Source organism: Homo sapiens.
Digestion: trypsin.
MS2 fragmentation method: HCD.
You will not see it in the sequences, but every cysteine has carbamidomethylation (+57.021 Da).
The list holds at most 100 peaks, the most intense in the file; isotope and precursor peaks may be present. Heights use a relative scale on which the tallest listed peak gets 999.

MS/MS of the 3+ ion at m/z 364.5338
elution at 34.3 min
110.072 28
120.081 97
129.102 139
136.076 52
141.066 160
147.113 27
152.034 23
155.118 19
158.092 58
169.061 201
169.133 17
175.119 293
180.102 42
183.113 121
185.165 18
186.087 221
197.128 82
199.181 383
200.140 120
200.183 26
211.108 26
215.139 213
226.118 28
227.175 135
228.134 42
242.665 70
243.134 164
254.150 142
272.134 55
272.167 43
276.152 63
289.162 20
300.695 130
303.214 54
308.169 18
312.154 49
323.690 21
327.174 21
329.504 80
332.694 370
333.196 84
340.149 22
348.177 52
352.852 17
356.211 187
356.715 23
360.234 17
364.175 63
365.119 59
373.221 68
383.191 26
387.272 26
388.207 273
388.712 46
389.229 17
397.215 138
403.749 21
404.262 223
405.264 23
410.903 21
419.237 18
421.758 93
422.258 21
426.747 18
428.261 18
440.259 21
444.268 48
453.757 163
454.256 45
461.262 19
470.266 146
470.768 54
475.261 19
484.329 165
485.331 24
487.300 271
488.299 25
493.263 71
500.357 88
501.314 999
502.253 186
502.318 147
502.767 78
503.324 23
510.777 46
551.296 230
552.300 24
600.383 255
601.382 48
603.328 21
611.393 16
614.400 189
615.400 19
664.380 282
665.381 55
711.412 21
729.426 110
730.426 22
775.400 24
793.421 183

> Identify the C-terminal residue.
R, that is, arginine.

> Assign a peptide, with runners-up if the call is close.
ANLEIM[Oxidation]TKR
ID confidence: 99%
Alternative assignments: none

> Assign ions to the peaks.
175.119: y1
303.214: y2
404.262: y3
551.296: y4
276.152: y4^2+
664.380: y5
332.694: y5^2+
793.421: y6
397.215: y6^2+
453.757: y7^2+
510.777: y8^2+
186.087: b2
487.300: y4-CH4SO
600.383: y5-CH4SO
300.695: y5-CH4SO^2+
323.690: y5-H2O^2+
729.426: y6-CH4SO
388.207: y6-H2O^2+
421.758: y7-CH4SO^2+
169.061: b2-NH3
158.092: a2
333.196: y5^2+ isotope
388.712: y6-H2O^2+ isotope
405.264: y3 isotope
422.258: y7-CH4SO^2+ isotope
454.256: y7^2+ isotope
488.299: y4-CH4SO isotope
552.300: y4 isotope
601.382: y5-CH4SO isotope
665.381: y5 isotope
730.426: y6-CH4SO isotope

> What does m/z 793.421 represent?
The signal at m/z 793.421 corresponds to y6, namely the last 6 residues (EIMTKR), charge 1+.

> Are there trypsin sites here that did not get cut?
Number missed: 1, directly after K8.